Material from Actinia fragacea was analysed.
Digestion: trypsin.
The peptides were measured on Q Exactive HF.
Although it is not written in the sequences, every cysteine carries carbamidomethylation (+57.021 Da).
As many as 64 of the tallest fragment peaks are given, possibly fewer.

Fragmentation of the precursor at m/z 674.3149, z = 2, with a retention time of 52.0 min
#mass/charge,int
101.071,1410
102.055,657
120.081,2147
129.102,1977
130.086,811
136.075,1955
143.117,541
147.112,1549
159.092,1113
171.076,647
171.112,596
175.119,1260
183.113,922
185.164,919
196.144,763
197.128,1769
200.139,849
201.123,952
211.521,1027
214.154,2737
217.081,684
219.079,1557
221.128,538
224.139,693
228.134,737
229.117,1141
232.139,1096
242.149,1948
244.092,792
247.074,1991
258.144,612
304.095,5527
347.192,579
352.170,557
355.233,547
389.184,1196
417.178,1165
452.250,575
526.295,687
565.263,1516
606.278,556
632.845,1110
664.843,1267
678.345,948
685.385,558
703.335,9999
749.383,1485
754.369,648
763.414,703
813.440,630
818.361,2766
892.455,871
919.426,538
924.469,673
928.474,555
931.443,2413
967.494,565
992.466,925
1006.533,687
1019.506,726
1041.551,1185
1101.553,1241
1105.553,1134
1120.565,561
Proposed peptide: DMGLLDPATSDGR
Probability: 99%
Runners-up: none close
Chemical formula: C54H90N16O22S
Mass error: +1.2 ppm
Intensity explained: 38%
Backbone bonds with an ion: 8 of 12
From protein: Glycerol-3-phosphate dehydrogenase (LOC116306484, A0A6P8IZ12)
Protein positions: 328-340
Neutral mass: 1346.615 Da
Residues whose order the peaks leave open: D1-M2, A8-D11
What each peak is: y1 at 175.119, a2 at 219.079, y2 at 232.139, b2 at 247.074, b3 at 304.095, y7++ at 352.170, a4 at 389.184, b4 at 417.178, y6 at 606.278, y7 at 703.335, y8 at 818.361, y9 at 931.443, y11 at 1101.553